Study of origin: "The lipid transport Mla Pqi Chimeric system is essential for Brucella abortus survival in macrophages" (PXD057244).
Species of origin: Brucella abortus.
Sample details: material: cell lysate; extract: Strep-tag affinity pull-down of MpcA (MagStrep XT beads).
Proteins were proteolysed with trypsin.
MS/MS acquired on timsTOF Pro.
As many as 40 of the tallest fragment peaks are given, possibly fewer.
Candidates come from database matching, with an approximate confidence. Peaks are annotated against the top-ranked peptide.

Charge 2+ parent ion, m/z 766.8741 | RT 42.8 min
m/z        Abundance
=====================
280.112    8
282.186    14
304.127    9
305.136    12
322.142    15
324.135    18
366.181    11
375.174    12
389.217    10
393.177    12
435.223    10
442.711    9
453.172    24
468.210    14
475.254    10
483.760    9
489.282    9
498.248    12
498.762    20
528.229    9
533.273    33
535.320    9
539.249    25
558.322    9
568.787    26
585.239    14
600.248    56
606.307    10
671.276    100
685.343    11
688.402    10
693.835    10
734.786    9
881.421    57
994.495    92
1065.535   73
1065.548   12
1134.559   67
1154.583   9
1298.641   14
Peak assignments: 304.127 [int ASY-H2O], 322.142 [int ASY], 324.135 [b3], 393.177 [int ASYA], 435.223 [int LASY], 453.172 [b4], 468.210 [y4], 533.273 [b10++], 539.249 [y5], 600.248 [b5], 671.276 [b6], 693.835 [b13++], 881.421 [b8], 994.495 [b9], 1065.535 [b10], 1134.559 [b11-H2O]
Rank 1: DAHEFAPLLASYAQ
Est. probability: 0.99
Not ruled out: none found
Mods: none | Chemical formula: C70H101N17O22 | Mass error: +1.9 ppm | Intensity explained: 69% | Protein: Acetyltransferase, GNAT family (BruAb1_1881, Q57AZ1) | Precursor neutral mass: 1531.734 Da | Peptide ends: one end was not made by the enzyme | Order taken from the database: D1-H3, P7-L8, S11-A13